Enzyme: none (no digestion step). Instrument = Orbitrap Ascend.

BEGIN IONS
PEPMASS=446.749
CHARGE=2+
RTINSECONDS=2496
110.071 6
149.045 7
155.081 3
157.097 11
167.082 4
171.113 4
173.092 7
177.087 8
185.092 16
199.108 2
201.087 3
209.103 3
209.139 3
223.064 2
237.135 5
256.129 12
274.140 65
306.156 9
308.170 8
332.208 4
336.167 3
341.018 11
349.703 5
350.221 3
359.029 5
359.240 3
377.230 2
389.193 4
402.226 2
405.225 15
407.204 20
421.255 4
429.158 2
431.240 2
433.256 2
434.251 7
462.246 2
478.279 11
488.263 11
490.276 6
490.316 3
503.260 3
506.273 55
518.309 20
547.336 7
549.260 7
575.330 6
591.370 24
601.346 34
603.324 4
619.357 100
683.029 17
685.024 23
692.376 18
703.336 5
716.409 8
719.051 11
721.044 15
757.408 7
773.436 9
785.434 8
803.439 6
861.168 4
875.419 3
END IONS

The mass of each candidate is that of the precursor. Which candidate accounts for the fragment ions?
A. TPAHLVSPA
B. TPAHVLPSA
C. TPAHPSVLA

B = TPAHVLPSA. For the b and y ions, the match counts are 6 for A, 9 for B and 4 for C.

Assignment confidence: almost certain, 98%
Labelled peaks: 110.071 immonium H | 157.097 int(PS-CO) | 167.082 int(PS-H2O) | 171.113 a2 | 177.087 y2 | 185.092 int(PS) | 199.108 b2 | 209.103 int(AH) | 209.139 int(HV-CO) | 237.135 int(HV) | 256.129 y3-H2O | 274.140 y3 | 306.156 int(PAH) | 308.170 int(AHV) | 349.703 b7-H2O++ | 350.221 int(HVL) | 389.193 b4-H2O | 402.226 b8++ | 405.225 int(PAHV) | 407.204 b4 | 421.255 int(AHVL) | 478.279 a5 | 488.263 b5-H2O | 506.273 b5 | 518.309 int(PAHVL) | 601.346 b6-H2O | 619.357 b6 | 716.409 b7 | 773.436 y8-H2O | 785.434 b8-H2O | 803.439 b8